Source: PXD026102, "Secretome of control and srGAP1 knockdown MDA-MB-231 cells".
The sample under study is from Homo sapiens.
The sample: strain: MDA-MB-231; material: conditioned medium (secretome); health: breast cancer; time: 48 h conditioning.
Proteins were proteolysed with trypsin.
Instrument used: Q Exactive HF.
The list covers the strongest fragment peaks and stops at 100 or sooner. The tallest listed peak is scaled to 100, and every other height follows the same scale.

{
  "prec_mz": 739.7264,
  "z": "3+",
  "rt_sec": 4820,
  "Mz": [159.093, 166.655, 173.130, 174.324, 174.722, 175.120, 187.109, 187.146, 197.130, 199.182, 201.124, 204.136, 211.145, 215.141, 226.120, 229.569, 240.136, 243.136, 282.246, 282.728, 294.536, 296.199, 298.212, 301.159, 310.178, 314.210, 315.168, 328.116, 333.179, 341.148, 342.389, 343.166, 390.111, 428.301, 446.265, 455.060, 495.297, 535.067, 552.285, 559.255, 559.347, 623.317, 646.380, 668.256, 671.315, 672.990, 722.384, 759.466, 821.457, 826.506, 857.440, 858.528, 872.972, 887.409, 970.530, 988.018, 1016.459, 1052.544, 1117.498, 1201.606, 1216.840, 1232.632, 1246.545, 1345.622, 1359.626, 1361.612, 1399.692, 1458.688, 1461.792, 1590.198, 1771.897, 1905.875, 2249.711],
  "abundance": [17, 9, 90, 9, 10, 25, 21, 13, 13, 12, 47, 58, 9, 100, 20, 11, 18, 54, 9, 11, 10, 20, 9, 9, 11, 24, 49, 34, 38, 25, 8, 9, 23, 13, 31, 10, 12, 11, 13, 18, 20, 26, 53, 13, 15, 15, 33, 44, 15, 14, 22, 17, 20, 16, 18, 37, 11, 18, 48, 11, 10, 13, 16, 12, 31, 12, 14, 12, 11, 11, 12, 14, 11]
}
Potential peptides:
1) IETELRDIC[Carbamidomethyl]NDVLSLLEK[Carbamidomethyl] - 75%
2) something unlisted - 25%
Measured neutral mass: 2216.157 Da
Peak annotations: 173.130 int LS-CO, 187.109 y_1-NH3, 201.124 int LS, 204.136 y_1, 215.141 a_2, 243.136 b_2, 296.199 int LSL-H2O, 314.210 int LSL, 315.168 y_2-H2O, 333.179 y_2, 390.111 int C[Carbamidomethyl]ND, 446.265 y_3, 559.347 y_4, 646.380 y_5, 671.315 b_11-H2O++, 759.466 y_6, 857.440 b_7, 858.528 y_7, 872.972 y_14++, 970.530 b_8, 988.018 y_16++, 1052.544 y_17++, 1359.626 b_11, 1458.688 b_12, 1771.897 b_15